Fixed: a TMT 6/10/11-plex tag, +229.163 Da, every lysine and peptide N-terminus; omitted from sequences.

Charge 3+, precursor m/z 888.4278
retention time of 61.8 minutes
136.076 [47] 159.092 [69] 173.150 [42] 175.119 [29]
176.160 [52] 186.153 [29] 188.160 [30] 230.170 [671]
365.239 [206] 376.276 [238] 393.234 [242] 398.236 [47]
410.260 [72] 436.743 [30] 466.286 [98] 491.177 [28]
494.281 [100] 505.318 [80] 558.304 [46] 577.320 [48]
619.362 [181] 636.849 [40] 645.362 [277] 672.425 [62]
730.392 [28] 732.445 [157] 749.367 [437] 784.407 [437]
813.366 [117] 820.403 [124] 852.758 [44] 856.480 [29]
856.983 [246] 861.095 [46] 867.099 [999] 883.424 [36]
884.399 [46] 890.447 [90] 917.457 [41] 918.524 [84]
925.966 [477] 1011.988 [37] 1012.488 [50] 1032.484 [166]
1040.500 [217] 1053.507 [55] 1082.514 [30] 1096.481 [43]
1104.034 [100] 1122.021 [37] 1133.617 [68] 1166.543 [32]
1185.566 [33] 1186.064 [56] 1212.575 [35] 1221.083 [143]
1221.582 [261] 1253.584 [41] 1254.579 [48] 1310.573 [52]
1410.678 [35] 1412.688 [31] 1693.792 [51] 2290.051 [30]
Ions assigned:
ion	m/z
immonium Y	136.076
immonium W	159.092
cleaved tag	230.170
a(1)	365.239
y(1)	376.276
b(1)	393.234
a(2)	466.286
int. PDYD	491.177
b(2)	494.281
y(2)	505.318
y(7)-H2O²⁺	558.304
b(3)-CH4SO	577.320
y(3)	619.362
y(8)-NH3²⁺	636.849
y(8)²⁺	645.362
y(4)	732.445
b(5)-CH4SO	749.367
y(10)²⁺	784.407
b(5)	813.366
b(6)-CH4SO	820.403
precursor-CH4SO³⁺	867.099
b(6)	884.399
y(12)²⁺	890.447
y(13)-NH3²⁺	917.457
y(5)	918.524
y(13)²⁺	925.966
y(15)²⁺	1011.988
y(15)²⁺ M+1	1012.488
b(8)-CH4SO	1032.484
b(8)	1096.481
y(7)	1133.617
b(10)-CH4SO	1310.573
First choice: YTM[+15.9949]GDAPDYDRSQWLNEK
How sure: 0.99
Modified residues: oxidation on M3
Molecular formula: C111[13C]8H177N27[15N]2O38S
Calculated mass: 2662.2739 Da
Error: -4.6 ppm
Share of listed intensity explained: 74%
Bonds covered: 13 of 17
Precursor neutral mass: 2662.262 Da

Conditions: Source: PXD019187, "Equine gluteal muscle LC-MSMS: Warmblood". Organism(s): Equus caballus. Experimental condition: strain: Warmblood; material: gluteus medius muscle; mixed groups: myofibrillar myopathy and control horses in one TMT10 set; extract: RIPA buffer protein extract, tryptic peptides. Digestion protease: trypsin. For these measurements the instrument was Q Exactive HF.